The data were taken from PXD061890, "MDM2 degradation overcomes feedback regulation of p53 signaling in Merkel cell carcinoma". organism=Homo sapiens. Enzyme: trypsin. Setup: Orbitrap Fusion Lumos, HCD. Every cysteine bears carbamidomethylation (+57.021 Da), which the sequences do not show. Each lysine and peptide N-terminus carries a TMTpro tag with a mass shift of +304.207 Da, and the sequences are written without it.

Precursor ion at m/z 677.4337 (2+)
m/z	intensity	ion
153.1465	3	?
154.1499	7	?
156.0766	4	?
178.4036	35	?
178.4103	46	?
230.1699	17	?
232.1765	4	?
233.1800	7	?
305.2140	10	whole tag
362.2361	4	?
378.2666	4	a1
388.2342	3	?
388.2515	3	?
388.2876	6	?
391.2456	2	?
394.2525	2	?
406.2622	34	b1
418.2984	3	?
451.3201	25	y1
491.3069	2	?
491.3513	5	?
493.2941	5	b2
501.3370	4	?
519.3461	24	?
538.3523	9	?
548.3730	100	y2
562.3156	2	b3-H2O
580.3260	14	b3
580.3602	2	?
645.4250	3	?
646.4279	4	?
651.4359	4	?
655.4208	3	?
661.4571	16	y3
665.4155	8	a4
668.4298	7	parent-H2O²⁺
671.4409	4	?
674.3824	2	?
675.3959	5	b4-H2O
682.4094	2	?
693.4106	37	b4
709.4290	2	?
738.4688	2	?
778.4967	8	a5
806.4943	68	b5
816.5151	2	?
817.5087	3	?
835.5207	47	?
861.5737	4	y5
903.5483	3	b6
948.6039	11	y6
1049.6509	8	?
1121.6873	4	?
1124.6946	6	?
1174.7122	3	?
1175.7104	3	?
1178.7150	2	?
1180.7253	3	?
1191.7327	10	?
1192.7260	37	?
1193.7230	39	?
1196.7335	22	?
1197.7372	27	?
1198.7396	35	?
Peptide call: TSSLLPK
Confidence in the match: 0.99
Lower-ranked matches: -
PTMs: only the fixed ones
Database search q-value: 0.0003
Stretches of unproven order: none